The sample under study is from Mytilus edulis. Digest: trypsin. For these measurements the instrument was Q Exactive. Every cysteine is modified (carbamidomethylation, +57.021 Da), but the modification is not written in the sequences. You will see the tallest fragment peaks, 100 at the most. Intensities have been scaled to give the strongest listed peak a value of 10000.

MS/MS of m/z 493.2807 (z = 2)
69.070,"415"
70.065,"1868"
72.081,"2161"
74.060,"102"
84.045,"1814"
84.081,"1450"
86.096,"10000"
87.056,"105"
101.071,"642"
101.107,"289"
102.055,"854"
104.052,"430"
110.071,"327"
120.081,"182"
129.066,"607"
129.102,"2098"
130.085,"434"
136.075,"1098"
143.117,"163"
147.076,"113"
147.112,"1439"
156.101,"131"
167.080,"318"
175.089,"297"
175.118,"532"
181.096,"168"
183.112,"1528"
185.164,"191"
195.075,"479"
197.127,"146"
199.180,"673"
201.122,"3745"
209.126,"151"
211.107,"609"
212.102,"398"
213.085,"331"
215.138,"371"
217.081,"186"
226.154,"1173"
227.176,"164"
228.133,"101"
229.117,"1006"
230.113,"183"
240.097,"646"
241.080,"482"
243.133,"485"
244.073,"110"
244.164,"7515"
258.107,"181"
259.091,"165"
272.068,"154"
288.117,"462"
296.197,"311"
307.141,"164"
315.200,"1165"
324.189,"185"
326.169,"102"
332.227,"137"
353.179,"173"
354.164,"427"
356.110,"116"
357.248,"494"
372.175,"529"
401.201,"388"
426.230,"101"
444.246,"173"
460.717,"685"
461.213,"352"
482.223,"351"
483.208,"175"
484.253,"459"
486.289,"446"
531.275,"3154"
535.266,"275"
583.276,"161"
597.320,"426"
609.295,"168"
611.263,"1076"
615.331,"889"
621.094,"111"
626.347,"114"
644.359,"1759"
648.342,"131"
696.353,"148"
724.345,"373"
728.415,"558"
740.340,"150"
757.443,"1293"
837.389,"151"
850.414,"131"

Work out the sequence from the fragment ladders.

In neutral form, the 2+ precursor at m/z 493.2807 has a mass of 984.547 Da.

Stepping through the y ions from the C-terminus, beginning from water plus a proton (19.018):
y1 147.112: +128.094 = K
y2 244.164: +97.052 = P
y3 315.200: +71.036 = A
y4 444.246: +129.046 = E
y5 531.275: +87.029 = S
y6 644.359: +113.084 = L/I
y7 757.443: +113.084 = L/I
Step from the last y ion to MH+: 228.11 = a gap that could be D + L/I, or E + V, or M + P

These singly charged ions give only part of the sequence: [gap 228.11]LLSEAPK. L stands for leucine or isoleucine, which have the same mass.

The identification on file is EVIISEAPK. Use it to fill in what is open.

- EV: calculated 228.111, observed 228.11
Peptide mass: 984.549 Da (calculated).

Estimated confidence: 0.99
Identified fragments:
  70.065 imm. P
  72.081 imm. V
  84.045 imm. E-H2O
  84.081 imm. K-NH3
  86.096 imm. L/I
  101.107 imm. K
  102.055 a1
  129.102 y1-H2O
  130.085 y1-NH3
  147.112 y1
  199.180 II-CO internal
  201.122 a2
  211.107 b2-H2O
  217.081 SE internal
  226.154 y2-H2O
  227.176 II internal
  229.117 b2
  244.164 y2
  288.117 SEA internal
  315.200 y3
  324.189 b3-H2O
  401.201 ISEA internal
  426.230 y4-H2O
  444.246 y4
  531.275 y5
  626.347 y6-H2O
  644.359 y6
  757.443 y7